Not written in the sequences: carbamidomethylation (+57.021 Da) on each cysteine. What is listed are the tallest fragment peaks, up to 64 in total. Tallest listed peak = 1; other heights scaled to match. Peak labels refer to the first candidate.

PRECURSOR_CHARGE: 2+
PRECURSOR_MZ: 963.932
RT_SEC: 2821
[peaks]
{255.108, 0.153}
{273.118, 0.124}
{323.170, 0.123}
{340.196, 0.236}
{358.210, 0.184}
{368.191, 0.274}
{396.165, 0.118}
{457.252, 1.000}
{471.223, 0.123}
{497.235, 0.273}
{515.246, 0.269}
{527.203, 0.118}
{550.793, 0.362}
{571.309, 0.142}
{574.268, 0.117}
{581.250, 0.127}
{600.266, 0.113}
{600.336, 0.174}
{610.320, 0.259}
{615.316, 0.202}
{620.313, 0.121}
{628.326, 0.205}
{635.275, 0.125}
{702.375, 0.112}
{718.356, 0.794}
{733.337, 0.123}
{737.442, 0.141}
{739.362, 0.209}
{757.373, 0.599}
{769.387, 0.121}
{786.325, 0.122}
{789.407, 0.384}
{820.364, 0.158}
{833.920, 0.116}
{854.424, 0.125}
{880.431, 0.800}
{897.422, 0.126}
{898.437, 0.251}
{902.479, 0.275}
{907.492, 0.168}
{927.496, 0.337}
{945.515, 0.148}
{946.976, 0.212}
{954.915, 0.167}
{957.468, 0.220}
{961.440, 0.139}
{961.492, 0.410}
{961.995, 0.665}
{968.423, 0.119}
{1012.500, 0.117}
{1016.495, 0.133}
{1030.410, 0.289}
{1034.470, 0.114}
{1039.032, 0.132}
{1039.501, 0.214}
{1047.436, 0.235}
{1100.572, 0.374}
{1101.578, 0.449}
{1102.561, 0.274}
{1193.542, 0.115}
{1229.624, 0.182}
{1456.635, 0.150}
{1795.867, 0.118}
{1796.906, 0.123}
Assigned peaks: {"457.252": "y4", "620.313": "y5 +Y", "880.431": "y7 +PY", "1456.635": "y12", "471.223": "b4", "600.266": "b5 +E", "786.325": "b7 +DA", "1047.436": "b9 +NF", "1030.410": "b9-NH3"}
Proposed sequence: NNLEEDANFPYYPGQR
Estimated confidence: highly likely, 90%
Modified residues: none | Calculated mass: 1925.8544 Da | Bonds covered: 6 of 15 | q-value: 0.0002 | Order not fixed by the main ion series: N1-E4, D6-A7, N8-F9, P10-Y11, P13-R16

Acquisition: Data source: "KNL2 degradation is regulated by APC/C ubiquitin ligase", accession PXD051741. The analysed material came from Arabidopsis thaliana. The sample: extract: IgG bead affinity purification, in-gel tryptic digest. Protein cleavage by trypsin. What were the spectra measured on? maXis.